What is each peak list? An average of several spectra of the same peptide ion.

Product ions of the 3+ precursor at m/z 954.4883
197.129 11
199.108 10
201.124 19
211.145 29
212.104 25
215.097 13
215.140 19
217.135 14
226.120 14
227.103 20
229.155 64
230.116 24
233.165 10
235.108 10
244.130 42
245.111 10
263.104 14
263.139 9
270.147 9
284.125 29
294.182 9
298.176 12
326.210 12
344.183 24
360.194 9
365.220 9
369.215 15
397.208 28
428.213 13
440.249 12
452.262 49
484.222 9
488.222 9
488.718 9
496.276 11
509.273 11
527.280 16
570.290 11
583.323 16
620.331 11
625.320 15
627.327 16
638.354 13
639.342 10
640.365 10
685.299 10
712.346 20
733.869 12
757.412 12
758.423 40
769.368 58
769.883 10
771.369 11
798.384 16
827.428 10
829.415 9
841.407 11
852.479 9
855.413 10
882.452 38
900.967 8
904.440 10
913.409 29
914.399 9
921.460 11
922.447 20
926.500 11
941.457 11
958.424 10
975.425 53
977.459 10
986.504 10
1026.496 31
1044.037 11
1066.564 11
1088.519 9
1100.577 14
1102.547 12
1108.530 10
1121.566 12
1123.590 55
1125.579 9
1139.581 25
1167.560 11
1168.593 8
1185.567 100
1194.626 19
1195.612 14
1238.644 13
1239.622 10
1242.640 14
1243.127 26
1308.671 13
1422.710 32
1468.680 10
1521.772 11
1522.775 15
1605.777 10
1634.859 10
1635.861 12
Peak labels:
m/z 769.368: y7+
m/z 1123.590: y11+
m/z 452.262: y4+
m/z 882.452: y8+
m/z 1422.710: y14+
m/z 712.346: y6+
m/z 1194.626: y12+
m/z 201.124: b2+
m/z 369.215: b4+
m/z 1522.775: y15+ 13C
m/z 1195.612: y12+ 13C
m/z 1308.671: y13+
m/z 1635.861: y16+ 13C
m/z 298.176: b3+
m/z 1521.772: y15+
m/z 1066.564: y10+
m/z 771.369: b7+
m/z 1634.859: y16+
m/z 484.222: internal PAEW
Candidates, best first:
- SLPAEWSN(+0.98)IDILVNNAGLALGMEPAHK - 85%
- SLPAEWSNIDILVN(+0.98)NAGLALGMEPAHK - 10%
Formula: C127H201N33O40S; Calculated mass: 2860.4429 Da; Cleavages seen: 15 of 26; Order taken from the database: S1-L2, E5-S7, N8-I11, L18-A19, M22-E23, P24-K27

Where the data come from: The sample under study is from Escherichia coli. Frag. method: HCD.